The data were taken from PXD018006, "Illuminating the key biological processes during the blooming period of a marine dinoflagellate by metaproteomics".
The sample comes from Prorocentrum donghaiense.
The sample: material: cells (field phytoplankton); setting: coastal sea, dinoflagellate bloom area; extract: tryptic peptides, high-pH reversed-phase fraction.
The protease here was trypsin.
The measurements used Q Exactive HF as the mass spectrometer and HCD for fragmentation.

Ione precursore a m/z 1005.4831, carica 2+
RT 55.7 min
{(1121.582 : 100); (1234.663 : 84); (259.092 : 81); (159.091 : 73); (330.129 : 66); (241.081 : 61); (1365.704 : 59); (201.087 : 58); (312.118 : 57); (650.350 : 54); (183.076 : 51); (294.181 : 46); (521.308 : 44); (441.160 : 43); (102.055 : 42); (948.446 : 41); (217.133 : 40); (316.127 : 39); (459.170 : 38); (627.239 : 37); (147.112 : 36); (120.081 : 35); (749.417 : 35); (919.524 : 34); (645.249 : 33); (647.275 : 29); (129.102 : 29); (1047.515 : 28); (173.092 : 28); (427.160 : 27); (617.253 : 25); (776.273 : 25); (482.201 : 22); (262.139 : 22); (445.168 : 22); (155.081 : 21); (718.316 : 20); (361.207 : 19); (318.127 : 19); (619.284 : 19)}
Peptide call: EAEEWMIDSGLVENLFK
Match confidence: almost certain, 99%
Modified residues: none | Monoisotopic mass: 2008.9452 Da | Precursor error: +3.2 ppm | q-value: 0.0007 | Protein: 50S ribosomal protein L17 (PCOR1329_LOCUS36872, A0ABN9T9C5) | Protein positions: 108-124 | Observed mass: 2008.952 Da | Order not fixed by the main ion series: E1-A2, D8-S9, G10-L11, N14-L15
Peak labels: 102.055 = a1 | 120.081 = imm. F | 129.102 = y1-H2O | 147.112 = y1 | 159.091 = imm. W | 173.092 = a2 | 183.076 = b2-H2O | 201.087 = b2 | 241.081 = internal EE-H2O | 259.092 = internal EE | 294.181 = y2 | 312.118 = b3-H2O | 316.127 = internal EW | 318.127 = internal WM | 330.129 = b3 | 427.160 = internal EEW-H2O | 441.160 = b4-H2O | 445.168 = internal EEW | 459.170 = b4 | 521.308 = y4 | 617.253 = a5 | 627.239 = b5-H2O | 645.249 = b5 | 650.350 = y5 | 749.417 = y6 | 919.524 = y8 | 1121.582 = y10 | 1234.663 = y11 | 1365.704 = y12